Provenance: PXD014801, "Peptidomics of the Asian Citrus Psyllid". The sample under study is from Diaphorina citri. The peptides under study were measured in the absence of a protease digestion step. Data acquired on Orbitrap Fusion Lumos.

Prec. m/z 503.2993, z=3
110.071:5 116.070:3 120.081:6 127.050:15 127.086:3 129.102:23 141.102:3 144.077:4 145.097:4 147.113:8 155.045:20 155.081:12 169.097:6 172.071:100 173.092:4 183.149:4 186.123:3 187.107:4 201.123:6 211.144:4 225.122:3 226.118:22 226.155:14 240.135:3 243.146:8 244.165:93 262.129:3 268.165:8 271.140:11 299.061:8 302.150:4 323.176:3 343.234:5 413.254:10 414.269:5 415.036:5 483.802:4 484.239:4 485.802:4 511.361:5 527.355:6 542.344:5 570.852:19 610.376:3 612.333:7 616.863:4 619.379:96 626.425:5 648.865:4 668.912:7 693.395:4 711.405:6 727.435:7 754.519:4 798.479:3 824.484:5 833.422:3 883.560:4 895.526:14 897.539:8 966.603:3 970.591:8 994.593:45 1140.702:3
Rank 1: GNVPGLSEKVLAVPK
How sure: confident
Elemental formula: C68H118N18O20
Theoretical neutral mass: 1506.8770 Da
Share of listed intensity explained: 69%
Cleavages seen: 13 of 14
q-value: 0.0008
Neutral mass: 1506.876 Da
Residues the ladder does not order: G1-N2
Fragment assignments:
110.071 5 n/a
116.070 3 n/a
120.081 6 n/a
127.050 15 n/a
127.086 3 internal PG-CO
129.102 23 y1-H2O
141.102 3 n/a
144.077 4 a2
145.097 4 n/a
147.113 8 y1
155.045 20 b2-NH3
155.081 12 internal PG
169.097 6 n/a
172.071 100 b2
173.092 4 n/a
183.149 4 n/a
186.123 3 n/a
187.107 4 n/a
201.123 6 internal LS
211.144 4 n/a
225.122 3 n/a
226.118 22 n/a
226.155 14 y2-H2O
240.135 3 n/a
243.146 8 a3
244.165 93 y2
262.129 3 n/a
268.165 8 internal PGL
271.140 11 b3
299.061 8 n/a
302.150 4 n/a
323.176 3 n/a
343.234 5 y3
413.254 10 y12^3+
414.269 5 y4
415.036 5 n/a
483.802 4 n/a
484.239 4 internal PGLSE
485.802 4 y9^2+
511.361 5 n/a
527.355 6 y5
542.344 5 y10^2+
570.852 19 y11^2+
610.376 3 y12-H2O^2+
612.333 7 internal PGLSEK
616.863 4 n/a
619.379 96 y12^2+
626.425 5 y6
648.865 4 n/a
668.912 7 y13^2+
693.395 4 n/a
711.405 6 n/a
727.435 7 n/a
754.519 4 y7
798.479 3 n/a
824.484 5 n/a
833.422 3 n/a
883.560 4 y8
895.526 14 n/a
897.539 8 n/a
966.603 3 n/a
970.591 8 y9
994.593 45 n/a
1140.702 3 y11